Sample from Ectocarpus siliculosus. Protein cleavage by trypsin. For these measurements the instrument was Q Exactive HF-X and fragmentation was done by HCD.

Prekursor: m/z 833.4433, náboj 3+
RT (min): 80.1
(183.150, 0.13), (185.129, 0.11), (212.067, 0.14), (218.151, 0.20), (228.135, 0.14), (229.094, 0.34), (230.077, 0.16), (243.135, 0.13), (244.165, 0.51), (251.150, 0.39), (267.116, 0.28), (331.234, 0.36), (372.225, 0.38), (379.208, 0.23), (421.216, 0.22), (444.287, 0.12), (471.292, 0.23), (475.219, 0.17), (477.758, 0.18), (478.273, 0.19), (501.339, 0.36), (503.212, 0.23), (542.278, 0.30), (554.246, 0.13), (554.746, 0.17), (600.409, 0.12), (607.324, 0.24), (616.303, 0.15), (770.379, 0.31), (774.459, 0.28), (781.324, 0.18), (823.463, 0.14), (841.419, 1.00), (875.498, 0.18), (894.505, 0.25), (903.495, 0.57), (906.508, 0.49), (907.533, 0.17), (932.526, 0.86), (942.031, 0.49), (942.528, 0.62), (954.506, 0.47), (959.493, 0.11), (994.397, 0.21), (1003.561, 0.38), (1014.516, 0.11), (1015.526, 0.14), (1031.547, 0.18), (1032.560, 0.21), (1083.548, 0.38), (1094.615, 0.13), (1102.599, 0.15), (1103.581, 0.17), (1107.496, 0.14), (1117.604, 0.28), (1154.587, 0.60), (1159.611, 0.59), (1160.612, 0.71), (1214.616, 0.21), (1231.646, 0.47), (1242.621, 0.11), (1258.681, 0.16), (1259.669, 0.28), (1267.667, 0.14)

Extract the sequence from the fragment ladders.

For the precursor at m/z 833.4433 in charge state 3+, the neutral mass is 2497.308 Da.

Start at 19.018 (water plus a proton) and follow the y series from the C-terminus:
y2 218.151: +199.133 = a gap that may be A + K (this step gives no order)
y3 331.234: +113.083 = L/I
y5 501.339: +170.105 = a gap that may be A + V, or G + L/I (this step gives no order)
y6 600.409: +99.070 = V
y? 774.459: +174.050 = tentatively S + S
y? 875.498: +101.039 = T
y? 932.526: +57.028 = G
y? 1003.561: +71.035 = A
y? 1117.604: +114.043 = N
y? 1231.646: +114.042 = N
From the final y ion to the full peptide (MH+): 1266.67 = residues left unassigned

For the b series, read from the N-terminus and start from a proton (1.007):
b2 251.150: +250.143 = a gap that may be H + L/I (this step gives no order)
b3 379.208: +128.058 = Q
b4 478.273: +99.065 = V
b5 607.324: +129.051 = E
b6 770.379: +163.055 = Y
b7 841.419: +71.040 = A
b8 954.506: +113.087 = L/I
b9 1083.548: +129.042 = E
b10 1154.587: +71.039 = A
b11 1267.667: +113.080 = L/I

What the steps support is {250.143}QVEYALEALNNAGT{174.050}V{170.105}L{199.133}; they leave the rest open. Mass does not tell L from I, so L stands for either.

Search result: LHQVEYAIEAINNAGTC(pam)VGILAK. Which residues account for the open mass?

250.143 = LH (calculated 250.143)
174.050 = C(pam) (calculated 174.046)
170.105 = GI (calculated 170.106)
199.133 = AK (calculated 199.132)
Its calculated mass is 2497.300 Da, and the precursor gives 2497.308.

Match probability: 0.90
Annotated peaks: 185.129 is int AI; 218.151 is y2+; 228.135 is int QV; 229.094 is int NN; 243.135 is int IE; 251.150 is b2+; 331.234 is y3+; 379.208 is b3+; 421.216 is b7++; 477.758 is b8++; 478.273 is b4+; 501.339 is y5+; 542.278 is b9++; 600.409 is y6+; 607.324 is b5+; 770.379 is b6+; 774.459 is y7+; 841.419 is b7+; 875.498 is y8+; 932.526 is y9+; 954.506 is b8+; 1003.561 is y10+; 1083.548 is b9+; 1117.604 is y11+; 1154.587 is b10+; 1214.616 is y12-NH3+; 1231.646 is y12+; 1267.667 is b11+